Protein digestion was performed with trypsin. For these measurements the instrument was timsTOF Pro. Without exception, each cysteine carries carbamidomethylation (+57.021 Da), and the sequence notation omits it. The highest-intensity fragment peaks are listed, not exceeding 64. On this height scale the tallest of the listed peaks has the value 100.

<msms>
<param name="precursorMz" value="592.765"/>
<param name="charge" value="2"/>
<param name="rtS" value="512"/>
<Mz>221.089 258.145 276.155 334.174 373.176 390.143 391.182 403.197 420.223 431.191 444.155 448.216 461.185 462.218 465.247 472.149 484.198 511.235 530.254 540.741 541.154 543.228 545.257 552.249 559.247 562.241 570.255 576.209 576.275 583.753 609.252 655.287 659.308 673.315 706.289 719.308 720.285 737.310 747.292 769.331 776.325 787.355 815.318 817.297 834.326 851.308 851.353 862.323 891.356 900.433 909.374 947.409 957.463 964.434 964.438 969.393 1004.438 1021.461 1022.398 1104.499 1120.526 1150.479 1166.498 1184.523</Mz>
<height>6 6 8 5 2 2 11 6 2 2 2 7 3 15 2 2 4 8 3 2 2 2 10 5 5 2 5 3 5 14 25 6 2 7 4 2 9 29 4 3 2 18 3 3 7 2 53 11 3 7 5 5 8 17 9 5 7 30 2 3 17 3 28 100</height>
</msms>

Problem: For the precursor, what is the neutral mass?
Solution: M = (m/z − 1.00728) × 2 = 1183.515 Da.

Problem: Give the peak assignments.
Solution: 276.16 -> y2; 391.18 -> y3; 462.22 -> y4; 609.25 -> y5; 737.31 -> y6; 851.35 -> y7; 964.44 -> y8; 1021.46 -> y9; 511.24 -> y9 2+; 221.09 -> b2; 334.17 -> b3; 448.22 -> b4; 576.28 -> b5; 909.37 -> b8; 258.15 -> y2-H2O; 373.18 -> y3-H2O; 545.26 -> y5-CH4SO; 673.32 -> y6-CH4SO; 719.31 -> y6-H2O; 720.29 -> y6-NH3; 787.36 -> y7-CH4SO; 834.33 -> y7-NH3; 900.43 -> y8-CH4SO; 947.41 -> y8-NH3; 957.46 -> y9-CH4SO; 1004.44 -> y9-NH3; 431.19 -> b4-NH3; 559.25 -> b5-NH3; 659.31 -> b6-CH4SO; 706.29 -> b6-NH3; 891.36 -> b8-H2O; 420.22 -> a4; 583.75 -> precursor-H2O 2+; 1184.52 -> precursor; 390.14 -> int NQM[+15.9949]

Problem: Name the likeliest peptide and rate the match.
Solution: YGLNQM[+15.9949]ADEK (99%)

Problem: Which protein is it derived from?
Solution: Plasma membrane ATPase 1 (PMA1, P05030), residues 100 to 109.

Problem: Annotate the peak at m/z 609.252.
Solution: You are looking at y5 at m/z 609.252, which corresponds to the last 5 residues (MADEK), charge 1+.